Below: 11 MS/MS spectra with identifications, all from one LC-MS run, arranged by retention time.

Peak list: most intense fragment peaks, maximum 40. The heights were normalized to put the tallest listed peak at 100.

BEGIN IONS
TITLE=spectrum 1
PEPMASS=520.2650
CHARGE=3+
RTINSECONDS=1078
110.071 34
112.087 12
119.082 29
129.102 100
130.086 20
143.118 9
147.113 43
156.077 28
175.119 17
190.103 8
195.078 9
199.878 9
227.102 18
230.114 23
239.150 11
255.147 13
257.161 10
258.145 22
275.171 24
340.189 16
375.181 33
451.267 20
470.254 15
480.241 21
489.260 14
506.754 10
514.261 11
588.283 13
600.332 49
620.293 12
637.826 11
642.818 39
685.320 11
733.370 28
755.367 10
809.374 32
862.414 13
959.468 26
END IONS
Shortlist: {"RMSPKPELTEDQK": 0.99}
PTMs: none
Error: -5.7 ppm
Explained intensity: 62%
Observed mass: 1557.773 Da
Fragment assignments:
- imm R-17, 112.09
- y1-18, 129.10
- y1-17, 130.09
- y1, 147.11
- PE internal, 227.10
- y2-18, 257.16
- y2-17, 258.15
- y2, 275.17
- b6-18(2+), 340.19
- b3, 375.18
- b8(2+), 470.25
- y8(2+), 480.24
- precursor-18(3+), 514.26
- b5, 600.33
- y5, 620.29
- b11(2+), 642.82
- y6, 733.37
- y7, 862.41
- y8, 959.47

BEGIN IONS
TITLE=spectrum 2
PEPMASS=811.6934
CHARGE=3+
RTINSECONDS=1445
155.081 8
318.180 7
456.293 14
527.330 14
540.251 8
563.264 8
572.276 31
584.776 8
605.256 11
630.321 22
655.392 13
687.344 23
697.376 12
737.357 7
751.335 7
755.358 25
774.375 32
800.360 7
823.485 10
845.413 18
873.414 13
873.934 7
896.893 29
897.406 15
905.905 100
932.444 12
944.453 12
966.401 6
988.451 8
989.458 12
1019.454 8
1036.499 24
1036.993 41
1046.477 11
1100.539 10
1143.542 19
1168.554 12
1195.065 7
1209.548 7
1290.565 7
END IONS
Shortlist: {"TSSFAEPGGGGGGGGGGPGGSASGPGGTGGGK": 0.90}
PTMs: none
Error: -0.2 ppm
Explained intensity: 54%
Observed mass: 2432.058 Da
Fragment assignments:
- PG internal, 155.08
- y4, 318.18
- y15-18(2+), 563.26
- y15(2+), 572.28
- b6-18, 605.26
- y8, 630.32
- y9, 687.34
- y10, 774.38
- y23(2+), 800.36
- y11, 845.41
- y26-18(2+), 896.89
- y26(2+), 905.91
- y12, 932.44
- y13, 989.46
- y14, 1046.48
- y15, 1143.54

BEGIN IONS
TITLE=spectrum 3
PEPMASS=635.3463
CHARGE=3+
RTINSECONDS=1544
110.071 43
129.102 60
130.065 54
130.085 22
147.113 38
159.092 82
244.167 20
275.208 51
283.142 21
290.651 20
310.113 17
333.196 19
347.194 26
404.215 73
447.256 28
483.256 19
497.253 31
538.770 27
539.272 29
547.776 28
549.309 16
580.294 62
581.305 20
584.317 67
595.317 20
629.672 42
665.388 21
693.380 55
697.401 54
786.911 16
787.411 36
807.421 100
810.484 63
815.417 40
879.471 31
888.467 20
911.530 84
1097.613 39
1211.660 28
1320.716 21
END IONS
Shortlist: {"HRGASAINWTLIHGDKK": 0.99}
PTMs: none
Error: -0.3 ppm
Explained intensity: 85%
Observed mass: 1903.017 Da
Fragment assignments:
- imm H, 110.07
- y1-18, 129.10
- y1-17, 130.09
- y1, 147.11
- imm W, 159.09
- y2, 275.21
- b6(2+), 290.65
- HGD internal, 310.11
- b7(2+), 347.19
- b8(2+), 404.22
- y4, 447.26
- b9(2+), 497.25
- b10-18(2+), 538.77
- b10-18(2+) iso1, 539.27
- b10(2+), 547.78
- y9(2+), 549.31
- b6, 580.29
- y5, 584.32
- b11-18(2+), 595.32
- precursor-17(3+), 629.67
- a7, 665.39
- b7, 693.38
- y6, 697.40
- b8, 807.42
- y7, 810.48
- b15(2+), 815.42
- b16(2+), 879.47
- y8, 911.53
- y9, 1097.61
- y10, 1211.66
- b12, 1320.72

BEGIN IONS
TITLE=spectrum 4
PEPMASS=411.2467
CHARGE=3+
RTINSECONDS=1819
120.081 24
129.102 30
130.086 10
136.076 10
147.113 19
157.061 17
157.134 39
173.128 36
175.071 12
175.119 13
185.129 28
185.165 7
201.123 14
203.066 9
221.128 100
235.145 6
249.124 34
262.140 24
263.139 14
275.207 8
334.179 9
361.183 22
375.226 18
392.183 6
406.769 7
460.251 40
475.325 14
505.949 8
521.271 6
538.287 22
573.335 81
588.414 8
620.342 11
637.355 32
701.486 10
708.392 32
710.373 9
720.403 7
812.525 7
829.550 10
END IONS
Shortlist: {"SDTVQLLTVKK": 0.90}
PTMs: none
Error: -0.1 ppm
Explained intensity: 17%
Observed mass: 1230.718 Da
Fragment assignments:
- y1-18, 129.10
- y1-17, 130.09
- y1, 147.11
- a2, 175.07
- b2, 203.07
- y2, 275.21
- y7-17(2+), 406.77
- y4, 475.33
- y6, 701.49
- y7-17, 812.53
- y7, 829.55
Apparently also in the isolation window: LAVYIDK, 2+, precursor 411.24. Ions: b2 185.13, y2 262.14, y3 375.23, y4 538.29, y5 637.36, y6 708.39

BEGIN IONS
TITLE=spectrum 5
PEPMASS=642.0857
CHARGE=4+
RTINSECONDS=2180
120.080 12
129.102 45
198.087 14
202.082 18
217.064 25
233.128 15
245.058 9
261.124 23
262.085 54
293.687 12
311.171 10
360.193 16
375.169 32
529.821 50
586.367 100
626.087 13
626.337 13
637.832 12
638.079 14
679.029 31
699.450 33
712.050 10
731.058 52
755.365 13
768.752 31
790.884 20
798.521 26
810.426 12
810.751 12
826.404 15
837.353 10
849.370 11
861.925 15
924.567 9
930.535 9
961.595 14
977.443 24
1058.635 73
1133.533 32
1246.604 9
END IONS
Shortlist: {"M(+15.99)NLGVGAYRDDNGKPYVLPSVRK": 0.90}
PTMs: oxidation on M1
Error: -1.3 ppm
Explained intensity: 73%
Observed mass: 2564.314 Da
Fragment assignments:
- y1-18, 129.10
- b2-64, 198.09
- PY-28 internal, 233.13
- b2-17, 245.06
- PY internal, 261.12
- b2, 262.09
- y5(2+), 293.69
- b3-64, 311.17
- PYV internal, 360.19
- b3, 375.17
- y9(2+), 529.82
- y5, 586.37
- precursor-64(4+), 626.09
- precursor-64(4+) iso1, 626.34
- precursor-17(4+), 637.83
- precursor-17(4+) iso1, 638.08
- y18(3+), 679.03
- y6, 699.45
- y19(3+), 712.05
- y20(3+), 731.06
- y21(3+), 768.75
- y7, 798.52
- y9, 1058.64

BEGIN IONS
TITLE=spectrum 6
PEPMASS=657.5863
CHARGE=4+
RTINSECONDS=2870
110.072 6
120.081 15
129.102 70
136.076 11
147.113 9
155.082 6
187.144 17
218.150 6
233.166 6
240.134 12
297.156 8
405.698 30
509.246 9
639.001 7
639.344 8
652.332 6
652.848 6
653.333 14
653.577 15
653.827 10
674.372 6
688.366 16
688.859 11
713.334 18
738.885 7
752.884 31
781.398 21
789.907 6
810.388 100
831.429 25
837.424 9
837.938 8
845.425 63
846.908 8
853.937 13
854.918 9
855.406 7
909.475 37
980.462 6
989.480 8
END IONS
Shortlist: {"GRGLSLSRFSWGAEGQKPGFGYGGR": 0.90}
PTMs: none
Error: +0.3 ppm
Explained intensity: 56%
Observed mass: 2626.316 Da
Fragment assignments:
- imm F, 120.08
- imm Y, 136.08
- PG internal, 155.08
- y8(2+), 405.70
- y5, 509.25
- b18(3+), 639.00
- b12(2+), 652.85
- precursor-17(4+), 653.33
- b13(2+), 688.37
- y7, 713.33
- b14(2+), 752.88
- b15(2+), 781.40
- y8, 810.39
- b16(2+), 845.43
- b17(2+), 909.48

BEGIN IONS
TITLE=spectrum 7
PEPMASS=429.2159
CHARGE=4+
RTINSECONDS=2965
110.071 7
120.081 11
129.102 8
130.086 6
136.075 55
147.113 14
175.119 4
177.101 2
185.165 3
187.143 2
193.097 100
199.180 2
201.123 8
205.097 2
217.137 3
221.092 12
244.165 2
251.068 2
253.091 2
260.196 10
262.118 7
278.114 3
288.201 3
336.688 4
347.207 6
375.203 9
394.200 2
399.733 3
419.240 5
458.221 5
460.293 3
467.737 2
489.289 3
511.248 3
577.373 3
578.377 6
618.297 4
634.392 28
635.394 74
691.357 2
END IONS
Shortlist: {"DLIHDVSFDFHGRR": 0.90}
PTMs: none
Error: -2.2 ppm
Explained intensity: 13%
Observed mass: 1712.834 Da
Fragment assignments:
- imm H, 110.07
- imm F, 120.08
- y3(3+), 130.09
- y1, 175.12
- a2, 201.12
- y5(2+), 336.69
- y6(2+), 394.20
- y11(3+), 458.22
- y7(2+), 467.74
- y8(2+), 511.25
- y10(2+), 618.30

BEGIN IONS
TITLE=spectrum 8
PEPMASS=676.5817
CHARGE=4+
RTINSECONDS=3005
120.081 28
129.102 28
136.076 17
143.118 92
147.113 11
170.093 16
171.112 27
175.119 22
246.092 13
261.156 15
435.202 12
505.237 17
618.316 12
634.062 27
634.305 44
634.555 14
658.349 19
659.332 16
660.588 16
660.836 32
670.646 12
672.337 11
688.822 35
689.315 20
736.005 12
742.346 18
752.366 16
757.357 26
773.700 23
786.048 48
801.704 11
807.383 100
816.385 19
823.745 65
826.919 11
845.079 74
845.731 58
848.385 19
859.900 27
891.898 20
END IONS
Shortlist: {"GLLTIRYPM(+15.99)EHGVVRDWNDMER": 0.90}
PTMs: oxidation on M9
Error: -3.0 ppm
Explained intensity: 49%
Observed mass: 2702.298 Da
Fragment assignments:
- imm Y, 136.08
- a2, 143.12
- b2, 171.11
- y1, 175.12
- y3, 435.20
- y12(3+), 505.24
- y20(4+), 634.06
- precursor-64(4+), 660.59
- precursor-64(4+) iso1, 660.84
- precursor-17(4+), 672.34
- y11(2+), 688.82
- y17(3+), 736.01
- y12(2+), 757.36
- y18(3+), 773.70
- y19(3+), 807.38
- y20(3+), 845.08

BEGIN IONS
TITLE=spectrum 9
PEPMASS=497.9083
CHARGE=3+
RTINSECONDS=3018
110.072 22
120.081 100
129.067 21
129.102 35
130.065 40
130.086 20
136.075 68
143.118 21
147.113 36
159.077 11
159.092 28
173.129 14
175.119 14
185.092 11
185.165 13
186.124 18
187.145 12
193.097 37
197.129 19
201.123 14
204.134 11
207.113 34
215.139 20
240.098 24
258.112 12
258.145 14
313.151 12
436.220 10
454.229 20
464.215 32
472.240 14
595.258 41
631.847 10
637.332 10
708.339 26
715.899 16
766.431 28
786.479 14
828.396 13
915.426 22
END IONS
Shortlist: {"EQLTPSQLMGMEK": 0.99}
PTMs: none
Error: -5.2 ppm
Explained intensity: 31%
Observed mass: 1490.703 Da
Fragment assignments:
- y1-18, 129.10
- y1-17, 130.09
- y1, 147.11
- b2-18, 240.10
- b2, 258.11
- y2-18, 258.15
- PSQ internal, 313.15
- b4-18, 454.23
- y4, 464.22
- b4, 472.24
- y5, 595.26
- y6, 708.34

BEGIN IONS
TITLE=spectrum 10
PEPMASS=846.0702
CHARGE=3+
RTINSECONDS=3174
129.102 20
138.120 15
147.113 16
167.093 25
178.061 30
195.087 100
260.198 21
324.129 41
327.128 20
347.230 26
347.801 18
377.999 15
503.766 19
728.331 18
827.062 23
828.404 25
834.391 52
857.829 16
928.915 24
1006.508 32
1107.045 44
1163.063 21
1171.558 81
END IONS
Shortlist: {"GHEGDFLIRDSESSPNDFSVSLK": 0.90}
PTMs: none
Error: +0.4 ppm
Explained intensity: 81%
Observed mass: 2535.189 Da
Fragment assignments:
- y1-18, 129.10
- y1, 147.11
- a2, 167.09
- b2, 195.09
- y2, 260.20
- b3, 324.13
- PND internal, 327.13
- y3, 347.23
- y9(2+), 503.77
- y22(3+), 827.06
- y15(2+), 834.39
- b17(2+), 928.92
- y9, 1006.51
- y20(2+), 1107.05
- y21-17(2+), 1163.06
- y21(2+), 1171.56

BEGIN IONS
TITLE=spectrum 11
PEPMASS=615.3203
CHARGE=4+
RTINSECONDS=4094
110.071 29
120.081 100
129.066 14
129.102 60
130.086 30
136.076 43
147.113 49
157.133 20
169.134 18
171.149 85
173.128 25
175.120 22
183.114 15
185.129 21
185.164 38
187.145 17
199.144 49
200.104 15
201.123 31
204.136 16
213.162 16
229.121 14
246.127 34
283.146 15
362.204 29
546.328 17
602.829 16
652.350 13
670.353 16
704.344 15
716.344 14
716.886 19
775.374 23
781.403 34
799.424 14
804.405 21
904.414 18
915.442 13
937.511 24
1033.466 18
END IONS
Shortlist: {"LQQTQAQVEEVVDIM(+15.99)RVNVDK": 0.90}
PTMs: oxidation on M15
Error: -0.5 ppm
Explained intensity: 23%
Observed mass: 2457.252 Da
Fragment assignments:
- y1-18, 129.10
- y1-17, 130.09
- y1, 147.11
- y4-18(2+), 229.12
- y10(2+), 602.83
- y11(2+), 652.35
- b6, 670.35
- y12(2+), 716.89
- y13(2+), 781.40

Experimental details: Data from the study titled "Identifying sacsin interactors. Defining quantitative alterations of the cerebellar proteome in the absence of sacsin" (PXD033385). Species listed for the study: Homo sapiens and Mus musculus. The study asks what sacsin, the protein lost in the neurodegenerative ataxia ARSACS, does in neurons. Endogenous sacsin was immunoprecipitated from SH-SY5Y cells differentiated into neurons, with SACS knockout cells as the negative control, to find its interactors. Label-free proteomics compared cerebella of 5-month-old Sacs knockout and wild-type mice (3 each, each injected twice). The sample: strain: C57BL/6; material: cerebellum; genotype: wild type; extract: whole tissue lysate (8 M urea); method: Orbitrap Exploris 480. Digestion: trypsin. Fragmentation: HCD.